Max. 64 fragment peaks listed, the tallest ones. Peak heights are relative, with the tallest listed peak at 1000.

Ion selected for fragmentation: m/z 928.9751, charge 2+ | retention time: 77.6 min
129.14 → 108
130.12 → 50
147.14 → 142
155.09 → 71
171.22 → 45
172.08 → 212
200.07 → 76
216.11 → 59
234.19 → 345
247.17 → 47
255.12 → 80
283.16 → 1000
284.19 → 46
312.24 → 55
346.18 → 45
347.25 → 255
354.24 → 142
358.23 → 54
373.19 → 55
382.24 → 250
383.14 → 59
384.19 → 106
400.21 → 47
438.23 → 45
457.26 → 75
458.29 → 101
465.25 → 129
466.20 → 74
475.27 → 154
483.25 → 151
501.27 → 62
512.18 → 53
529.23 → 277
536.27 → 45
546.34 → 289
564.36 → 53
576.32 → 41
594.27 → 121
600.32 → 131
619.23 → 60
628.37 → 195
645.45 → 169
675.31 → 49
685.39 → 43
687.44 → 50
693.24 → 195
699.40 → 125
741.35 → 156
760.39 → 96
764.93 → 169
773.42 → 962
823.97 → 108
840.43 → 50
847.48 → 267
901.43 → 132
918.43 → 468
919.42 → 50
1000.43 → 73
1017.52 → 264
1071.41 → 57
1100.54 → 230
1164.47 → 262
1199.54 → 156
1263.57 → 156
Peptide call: [Gln->pyro-Glu]-QVTPGQVM[Oxidation]VASDVAQLSK (0.99)
Modifications: cyclisation to pyroglutamate on the N-terminus and oxidation on M8 | Calculated mass: 1855.9350 Da | Intensity explained: 59% | Cleavages seen: 15 of 17 | Measured neutral mass: 1855.936 Da | Order taken from the database: Q1-V2, P4-G5
Assignments:
129.14 → 108 (y1-18)
130.12 → 50 (none)
147.14 → 142 (y1)
155.09 → 71 (none)
171.22 → 45 (none)
172.08 → 212 (none)
200.07 → 76 (none)
216.11 → 59 (y2-18)
234.19 → 345 (y2)
247.17 → 47 (none)
255.12 → 80 (none)
283.16 → 1000 (none)
284.19 → 46 (none)
312.24 → 55 (b3)
346.18 → 45 (none)
347.25 → 255 (y3)
354.24 → 142 (none)
358.23 → 54 (none)
373.19 → 55 (none)
382.24 → 250 (none)
383.14 → 59 (none)
384.19 → 106 (none)
400.21 → 47 (none)
438.23 → 45 (a5)
457.26 → 75 (y4-18)
458.29 → 101 (y4-17)
465.25 → 129 (none)
466.20 → 74 (b5)
475.27 → 154 (y4)
483.25 → 151 (none)
501.27 → 62 (none)
512.18 → 53 (none)
529.23 → 277 (y5-17)
536.27 → 45 (none)
546.34 → 289 (y5)
564.36 → 53 (none)
576.32 → 41 (b6-18)
594.27 → 121 (b6)
600.32 → 131 (none)
619.23 → 60 (none)
628.37 → 195 (y6-17)
645.45 → 169 (y6)
675.31 → 49 (b7-18)
685.39 → 43 (none)
687.44 → 50 (y13-18^2)
693.24 → 195 (b7)
699.40 → 125 (none)
741.35 → 156 (none)
760.39 → 96 (y7)
764.93 → 169 (none)
773.42 → 962 (y15^2)
823.97 → 108 (y16^2)
840.43 → 50 (b8)
847.48 → 267 (y8)
901.43 → 132 (y9-17)
918.43 → 468 (y9)
919.42 → 50 (y9 isotope)
1000.43 → 73 (y10-17)
1017.52 → 264 (y10)
1071.41 → 57 (none)
1100.54 → 230 (none)
1164.47 → 262 (y11)
1199.54 → 156 (none)
1263.57 → 156 (y12)

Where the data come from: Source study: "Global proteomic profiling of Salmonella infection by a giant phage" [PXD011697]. The sample is from Salmonella phage SPN3US. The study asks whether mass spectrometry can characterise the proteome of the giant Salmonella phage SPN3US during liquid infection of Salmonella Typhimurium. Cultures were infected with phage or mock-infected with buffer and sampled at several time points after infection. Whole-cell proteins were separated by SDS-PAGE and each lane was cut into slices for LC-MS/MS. Sample conditions: material: cells; medium: M9CA medium with glucose. Proteins were cut into peptides with trypsin. Spectrometer: Orbitrap Fusion Lumos. Low-resolution MS/MS; allow 0.5 m/z on fragment masses.